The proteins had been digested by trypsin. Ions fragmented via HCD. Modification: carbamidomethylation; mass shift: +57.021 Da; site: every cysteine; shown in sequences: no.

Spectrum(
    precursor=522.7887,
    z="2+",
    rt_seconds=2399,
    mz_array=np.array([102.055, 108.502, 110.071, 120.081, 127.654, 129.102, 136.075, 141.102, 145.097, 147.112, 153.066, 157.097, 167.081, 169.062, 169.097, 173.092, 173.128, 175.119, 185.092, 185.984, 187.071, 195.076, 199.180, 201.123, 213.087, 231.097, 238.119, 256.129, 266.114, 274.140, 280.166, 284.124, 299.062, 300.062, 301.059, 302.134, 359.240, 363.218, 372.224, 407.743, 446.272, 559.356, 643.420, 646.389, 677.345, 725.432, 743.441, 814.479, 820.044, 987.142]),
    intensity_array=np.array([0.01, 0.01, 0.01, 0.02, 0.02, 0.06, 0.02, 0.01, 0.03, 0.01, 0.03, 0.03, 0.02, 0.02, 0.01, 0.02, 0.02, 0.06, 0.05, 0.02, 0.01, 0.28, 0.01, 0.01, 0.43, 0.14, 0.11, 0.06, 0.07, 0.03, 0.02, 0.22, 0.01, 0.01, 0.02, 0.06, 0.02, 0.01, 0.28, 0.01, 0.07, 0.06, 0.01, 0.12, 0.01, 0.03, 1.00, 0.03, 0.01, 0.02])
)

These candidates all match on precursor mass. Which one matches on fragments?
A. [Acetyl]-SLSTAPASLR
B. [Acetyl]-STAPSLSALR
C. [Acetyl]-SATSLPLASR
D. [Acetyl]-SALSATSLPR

B, namely [Acetyl]-STAPSLSALR.

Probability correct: 99%
Fragment annotation: 175.119 is y1; 359.240 is y3; 446.272 is y4; 559.356 is y5; 646.389 is y6; 743.441 is y7; 372.224 is y7++; 814.479 is y8; 407.743 is y8++; 231.097 is b2; 302.134 is b3; 725.432 is y7-H2O; 363.218 is y7-H2O++; 213.087 is b2-H2O; 284.124 is b3-H2O; 102.055 is a1; 274.140 is a3; 141.102 is internal AP-CO; 145.097 is internal TA-CO; 157.097 is internal PS-CO; 167.081 is internal PS-H2O; 169.097 is internal AP; 173.092 is internal TA; 173.128 is internal SL-CO; 185.092 is internal PS; 201.123 is internal SL; 238.119 is internal APS-H2O; 256.129 is internal APS